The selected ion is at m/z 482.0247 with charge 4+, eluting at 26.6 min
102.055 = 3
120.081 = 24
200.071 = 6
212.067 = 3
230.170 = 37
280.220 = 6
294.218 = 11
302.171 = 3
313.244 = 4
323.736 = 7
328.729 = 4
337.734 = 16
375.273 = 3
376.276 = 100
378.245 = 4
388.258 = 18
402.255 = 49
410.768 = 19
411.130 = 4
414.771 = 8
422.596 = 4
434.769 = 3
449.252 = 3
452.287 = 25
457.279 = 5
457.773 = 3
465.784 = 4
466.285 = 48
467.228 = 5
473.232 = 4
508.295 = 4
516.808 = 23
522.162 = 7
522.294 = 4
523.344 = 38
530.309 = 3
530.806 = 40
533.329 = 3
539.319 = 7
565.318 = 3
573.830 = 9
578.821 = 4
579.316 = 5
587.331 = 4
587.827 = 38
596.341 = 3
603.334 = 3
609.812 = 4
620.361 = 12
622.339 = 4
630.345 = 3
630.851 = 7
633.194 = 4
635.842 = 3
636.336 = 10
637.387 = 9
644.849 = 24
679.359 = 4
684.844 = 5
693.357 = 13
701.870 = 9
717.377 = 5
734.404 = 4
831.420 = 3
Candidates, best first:
1. [TMT6plex]-K[TMT6plex]SEQENNNFK[TMT6plex] (prob. 99%)
Modifications: a TMT 6/10/11-plex tag on the N-terminus, a TMT 6/10/11-plex tag on K1 and a TMT 6/10/11-plex tag on K10
Elemental formula: C75[13C]12H140N19[15N]3O26
Calculated mass: 1924.0623 Da
Error: +3.8 ppm
Matched intensity: 68%
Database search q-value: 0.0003
Protein: Microtubule-associated protein (Map4, A0A0G2JFH2)
Organism: Mus musculus
Residues whose order the peaks leave open: none
Identified fragments: y1 376.28 | b3^2+ 402.26 | b4^2+ 466.29 | b5^2+ 530.81 | b6^2+ 587.83 | y2 523.34 | cleaved tag 230.17 | b7^2+ 644.85 | immonium F 120.08 | b2^2+ 337.73 | b8-17^2+ 693.36 | y3-17 620.36 | b1^2+ 294.22 | b7-17^2+ 636.34 | b8^2+ 701.87 | y3 637.39 | b4-18^2+ 457.28 | b6-17^2+ 579.32 | y4-17 734.40 | b6-18^2+ 578.82 | b5-17^2+ 522.29 | b2-18^2+ 328.73 | b7-18^2+ 635.84 | immonium E 102.06 | b4-17^2+ 457.77

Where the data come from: The sample material stems from Mus musculus. The sample: strain: C57BL/6J; material: quadriceps muscle; extract: TiO2 phosphopeptide enrichment (acetyl-lysine flow-through); sex: male; mixed groups: young, aged, aged + Corylin, pooled reference. Protease for the digest: trypsin. The peptides were measured on Orbitrap Fusion Lumos.